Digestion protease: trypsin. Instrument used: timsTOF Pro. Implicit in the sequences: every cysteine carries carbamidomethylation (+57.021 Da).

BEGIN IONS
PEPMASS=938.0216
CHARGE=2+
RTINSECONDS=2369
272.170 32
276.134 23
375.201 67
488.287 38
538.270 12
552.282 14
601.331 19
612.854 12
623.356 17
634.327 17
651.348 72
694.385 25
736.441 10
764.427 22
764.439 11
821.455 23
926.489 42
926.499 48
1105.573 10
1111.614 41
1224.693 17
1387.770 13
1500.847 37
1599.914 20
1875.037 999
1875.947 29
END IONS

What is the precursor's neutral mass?
First m/z − 1.00728, then × 2: 1874.029 Da.

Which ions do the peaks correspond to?
y2 at 272.170 | b2 at 276.134 | b3 at 375.201 | b4 at 488.287 | y5 at 601.331 | y11^2+ at 612.854 | a5 at 623.356 | b5-17 at 634.327 | b5 at 651.348 | y12^2+ at 694.385 | a6 at 736.441 | b6 at 764.439 | b7 at 821.455 | y8 at 926.499 | y10 at 1111.614 | y11 at 1224.693 | y12 at 1387.770 | y13 at 1500.847 | y14 at 1599.914 | parent at 1875.037

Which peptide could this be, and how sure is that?
FQVLYLGKPVESLEPR
Estimated probability: 0.99

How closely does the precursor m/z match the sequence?
The calculated m/z equals 938.0224; accordingly, the error equals -0.8 ppm.

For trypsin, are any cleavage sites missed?
None present.